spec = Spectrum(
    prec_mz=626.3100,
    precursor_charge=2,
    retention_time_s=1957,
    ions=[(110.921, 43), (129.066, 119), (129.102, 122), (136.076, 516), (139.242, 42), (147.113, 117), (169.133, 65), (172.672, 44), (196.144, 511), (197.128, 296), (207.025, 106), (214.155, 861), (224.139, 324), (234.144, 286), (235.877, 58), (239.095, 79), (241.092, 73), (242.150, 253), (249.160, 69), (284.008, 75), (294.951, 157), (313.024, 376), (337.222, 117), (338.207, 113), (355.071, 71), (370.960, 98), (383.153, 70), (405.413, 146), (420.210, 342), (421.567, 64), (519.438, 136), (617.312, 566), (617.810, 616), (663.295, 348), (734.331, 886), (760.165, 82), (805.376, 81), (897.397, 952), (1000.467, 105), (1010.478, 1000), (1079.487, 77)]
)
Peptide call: QILYANEGESK, 90%
Mods: none | Molecular formula: C54H86N14O20 | Calculated mass: 1250.6143 Da | Intensity explained: 72% | From protein: Rho-associated protein kinase 2 (ROCK2, O75116) | Location: 1229-1239 | Organism: Homo sapiens | Order not shown by the fragments: Q1-I2, N6-E7, G8-E9
Peaks accounted for: y1 +K (147.11), y2 +S (234.14), y4 +GE (420.21), y6 +NE (663.30), y7 +A (734.33), y8 +Y (897.40), y9 +L (1010.48), b2 +QI (242.15), y1-H2O (129.10), b2-H2O (224.14), b3-H2O (337.22), b3-NH3 (338.21), b9-H2O (1000.47), a2 (214.16), prec-H2O 2+ (617.31), imm(Y) (136.08), prec-H2O 2+ M+1 (617.81)

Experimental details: The sample material stems from Homo sapiens. Fragmentation used: HCD.